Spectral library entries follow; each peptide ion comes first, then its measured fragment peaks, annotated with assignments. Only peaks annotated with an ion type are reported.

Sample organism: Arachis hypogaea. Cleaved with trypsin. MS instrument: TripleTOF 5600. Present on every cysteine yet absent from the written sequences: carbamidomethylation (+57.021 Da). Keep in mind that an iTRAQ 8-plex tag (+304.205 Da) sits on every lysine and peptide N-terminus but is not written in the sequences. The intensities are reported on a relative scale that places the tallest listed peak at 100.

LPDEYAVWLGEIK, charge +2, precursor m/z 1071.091
    (1391.758 14) "b9"
    (1382.771 13) "y9"
    (1278.654 17) "b8"
    (1148.668 13) "y7"
    (1092.597 19) "b7"
    (1049.619 25) "y6"
    (993.503 21) "b6"
    (863.535 12) "y5"
    (630.366 25) "b3"
    (564.409 15) "y2"
    (451.320 42) "y1"
    (418.294 100) "b1"
    (390.299 23) "a1"
    (305.209 33) "whole tag"
Conf.: near certain

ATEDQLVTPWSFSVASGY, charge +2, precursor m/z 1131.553
    (1445.745 17) "b10"
    (1201.559 9) "y11"
    (1162.632 98) "b8"
    (1144.626 27) "b8-H2O"
    (1100.517 23) "y10"
    (1061.577 100) "b7"
    (962.508 44) "b6"
    (849.417 33) "b5"
    (721.364 52) "b4"
    (606.347 12) "b3"
    (583.279 9) "y6"
    (397.171 13) "y4"
    (379.162 10) "y4-H2O"
    (376.244 16) "b1"
    (239.106 16) "y2"
Conf.: near certain

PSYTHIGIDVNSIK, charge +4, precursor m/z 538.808
    (1288.661 28) "b9"
    (1003.561 11) "b6"
    (753.398 7) "b4"
    (651.436 8) "y3"
    (564.407 7) "y2"
    (534.307 8) "prec-H2O^4"
    (530.795 13) "b7^2"
    (451.319 100) "y1"
    (445.737 24) "b5^2"
    (374.229 7) "y4-H2O^2"
    (305.216 23) "whole tag"
    (136.077 34) "imm Y"
    (110.072 35) "imm H"
Conf.: near certain

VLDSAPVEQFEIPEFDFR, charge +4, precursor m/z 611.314
    (1115.614 20) "b8"
    (986.602 12) "b7"
    (923.464 12) "y7"
    (810.379 19) "y6"
    (793.348 10) "y6-NH3"
    (772.446 24) "b5-H2O"
    (719.426 10) "b4"
    (713.314 28) "y5"
    (701.401 29) "b4-H2O"
    (632.381 38) "b3"
    (584.285 20) "y4"
    (437.217 11) "y3"
    (405.176 23) "internal EQF"
    (404.273 75) "b1"
    (387.168 14) "internal EQF-H2O"
    (322.186 100) "y2"
    (305.210 21) "whole tag"
    (305.161 16) "y2-NH3"
Conf.: near certain